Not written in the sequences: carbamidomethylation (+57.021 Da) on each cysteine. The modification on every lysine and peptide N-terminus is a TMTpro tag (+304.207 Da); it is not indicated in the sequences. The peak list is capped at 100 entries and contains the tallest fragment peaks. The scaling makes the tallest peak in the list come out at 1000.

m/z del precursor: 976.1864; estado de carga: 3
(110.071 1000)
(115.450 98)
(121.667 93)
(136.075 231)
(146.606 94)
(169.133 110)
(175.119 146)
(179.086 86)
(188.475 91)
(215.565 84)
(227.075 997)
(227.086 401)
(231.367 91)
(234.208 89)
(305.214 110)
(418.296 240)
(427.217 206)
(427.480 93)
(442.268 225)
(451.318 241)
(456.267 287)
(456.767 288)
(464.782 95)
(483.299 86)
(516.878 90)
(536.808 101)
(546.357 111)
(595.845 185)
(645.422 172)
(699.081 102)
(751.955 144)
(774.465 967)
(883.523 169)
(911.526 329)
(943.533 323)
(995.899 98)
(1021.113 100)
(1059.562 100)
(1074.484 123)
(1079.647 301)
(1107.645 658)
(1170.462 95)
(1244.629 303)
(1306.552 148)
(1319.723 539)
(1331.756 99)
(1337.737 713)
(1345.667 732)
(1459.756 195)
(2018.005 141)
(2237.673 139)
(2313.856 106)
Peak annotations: y1 (175.119), y7 (943.533), y10 (1244.629), y11 (1345.667), b1 (418.296), b2 (546.357), b3 (645.422), b4 (774.465), b5 (911.526), b5^2 (456.267), b7 (1107.645), b9 (1337.737), b8-H2O^2 (595.845), b9-H2O (1319.723), a7 (1079.647), int. PVTE (427.217), immonium H (110.071), cleaved tag (305.214), b5^2+i (456.767)
Peptide: LQVEHPVTEMITGEDLVEWQLR (very high)
Modified residues: only the fixed ones; Formula: C124[13C]7H209N31[15N]2O40S; Bond coverage: 11 of 21; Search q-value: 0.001; Order taken from the database: P6-V7, T8-E9, M10-I11, G13-D15, L16-L21

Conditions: The enzyme used for digestion was trypsin. Data were collected on Orbitrap Exploris 480. Charge deconvolution was applied to those fragments whose charge was readable.